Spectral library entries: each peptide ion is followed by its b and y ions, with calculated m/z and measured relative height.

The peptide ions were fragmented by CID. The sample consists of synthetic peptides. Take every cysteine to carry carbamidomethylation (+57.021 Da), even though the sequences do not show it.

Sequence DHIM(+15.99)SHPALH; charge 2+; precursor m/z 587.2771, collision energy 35
253.093	52	b2
269.161	14	y2
287.658	1	y5++
331.174	1	y6++
340.198	3	y3
366.177	35	b3
369.155	1	b6++
404.692	1	y7++
417.682	1	b7++
437.251	72	y4
453.200	14	b8++
461.234	11	y8++
509.742	21	b9++
513.213	19	b4
529.764	100	y9++
574.310	11	y5
600.245	5	b5
661.342	25	y6
737.304	48	b6
808.377	51	y7
834.356	2	b7
905.393	19	b8
921.461	50	y8
1018.477	86	b9
1058.520	1	y9

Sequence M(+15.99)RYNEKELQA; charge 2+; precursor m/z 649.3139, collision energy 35
218.114	14	y2
304.144	10	b2
331.198	17	y3
359.193	1	y6++
419.697	11	b6++
460.240	4	y4
467.207	15	b3
484.219	21	b7++
497.746	1	y8++
540.761	54	b8++
575.796	2	y9++
581.250	31	b4
588.335	25	y5
604.790	100	b9++
710.293	78	b5
717.378	5	y6
831.421	3	y7
838.388	53	b6
967.430	62	b7
994.484	6	y8
1080.514	80	b8
1150.585	1	y9

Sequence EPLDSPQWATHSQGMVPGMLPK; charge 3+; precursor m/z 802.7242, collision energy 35
227.103	1	b2
244.166	1	y2
273.159	1	y5++
321.686	2	y6++
340.187	2	b3
357.250	2	y3
371.220	2	y7++
455.214	1	b4
465.251	1	y9++
488.290	2	y4
529.280	1	y10++
542.246	3	b5
545.312	2	y5
572.796	2	y11++
631.794	1	b11++
639.298	2	b6
641.326	8	y12++
642.364	38	y6
675.310	3	b12++
691.850	20	y13++
727.368	42	y14++
739.339	4	b13++
741.433	13	y7
767.357	6	b7
820.408	20	y15++
833.370	1	b15++
872.473	5	y8
882.904	3	b16++
884.437	3	y16++
929.495	22	y9
931.431	4	b17++
932.964	100	y17++
953.436	1	b8
959.941	2	b18++
976.479	36	y18++
1024.473	4	b9
1025.462	5	b19++
1033.993	19	y19++
1057.553	3	y10
1082.004	3	b20++
1090.535	14	y20++
1125.521	1	b10
1130.530	1	b21++
1144.585	4	y11
1262.580	1	b11
1281.644	1	y12
1349.612	1	b12
1382.692	1	y13
1453.729	1	y14
1534.692	1	b14
1639.808	1	y15

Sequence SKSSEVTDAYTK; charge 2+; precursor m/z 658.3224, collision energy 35
216.134	16	b2
248.160	5	y2
303.166	5	b3
309.658	1	b6++
390.198	2	b4
399.206	1	y7++
411.224	6	y3
453.214	1	b9++
463.727	1	y8++
482.261	33	y4
507.243	1	y9++
519.241	9	b5
534.746	1	b10++
585.270	2	b11++
597.288	12	y5
614.806	9	y11++
618.309	14	b6
698.336	30	y6
719.357	4	b7
797.404	29	y7
834.384	26	b8
905.421	5	b9
926.447	13	y8
1013.479	32	y9
1068.484	9	b10
1100.511	100	y10
1169.532	6	b11

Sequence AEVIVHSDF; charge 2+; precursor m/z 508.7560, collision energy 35
166.086	26	y1
201.087	53	b2
253.106	2	y4++
281.113	2	y2
300.155	35	b3
325.187	1	b6++
359.182	2	y6++
368.145	8	y3
408.716	19	y7++
413.239	21	b4
426.217	18	b8++
473.237	4	y8++
505.204	1	y4
512.308	1	b5
604.273	43	y5
649.367	11	b6
717.357	63	y6
736.399	5	b7
816.425	100	y7
851.426	44	b8
945.468	1	y8

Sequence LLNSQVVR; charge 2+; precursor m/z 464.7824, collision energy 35
175.119	7	y1
227.175	25	b2
251.161	1	y4++
274.187	8	y2
294.677	1	y5++
341.218	6	b3
351.698	6	y6++
373.256	9	y3
408.240	6	y7++
428.250	3	b4
501.314	6	y4
556.309	4	b5
588.346	17	y5
655.377	4	b6
702.389	100	y6
754.446	6	b7
815.473	4	y7